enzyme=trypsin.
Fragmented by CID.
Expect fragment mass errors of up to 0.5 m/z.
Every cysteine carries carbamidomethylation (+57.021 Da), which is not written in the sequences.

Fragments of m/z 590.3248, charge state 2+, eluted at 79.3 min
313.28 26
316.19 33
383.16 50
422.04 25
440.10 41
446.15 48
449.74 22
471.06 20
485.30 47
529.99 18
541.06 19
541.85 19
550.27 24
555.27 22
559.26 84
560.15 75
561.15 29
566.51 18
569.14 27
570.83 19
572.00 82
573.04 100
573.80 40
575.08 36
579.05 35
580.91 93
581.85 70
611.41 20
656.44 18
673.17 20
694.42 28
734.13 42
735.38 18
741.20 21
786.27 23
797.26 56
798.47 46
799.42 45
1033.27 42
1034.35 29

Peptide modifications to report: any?
Yes, it bears cyclisation to pyroglutamate on the N-terminus.

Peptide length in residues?
Residue count: 11.

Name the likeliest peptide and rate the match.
{"(pyro)-QVATGFFSVIK": "high"}

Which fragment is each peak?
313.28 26 ?
316.19 33 ?
383.16 50 b4
422.04 25 b5-H2O
440.10 41 b5
446.15 48 y4
449.74 22 y8(2+)
471.06 20 ?
485.30 47 y9(2+)
529.99 18 ?
541.06 19 ?
541.85 19 ?
550.27 24 ?
555.27 22 ?
559.26 84 ?
560.15 75 ?
561.15 29 ?
566.51 18 ?
569.14 27 b6-H2O
570.83 19 ?
572.00 82 ?
573.04 100 ?
573.80 40 ?
575.08 36 ?
579.05 35 ?
580.91 93 parent-H2O(2+)
581.85 70 ?
611.41 20 ?
656.44 18 ?
673.17 20 ?
694.42 28 ?
734.13 42 b7
735.38 18 ?
741.20 21 ?
786.27 23 ?
797.26 56 y7
798.47 46 ?
799.42 45 ?
1033.27 42 b10
1034.35 29 b10 13C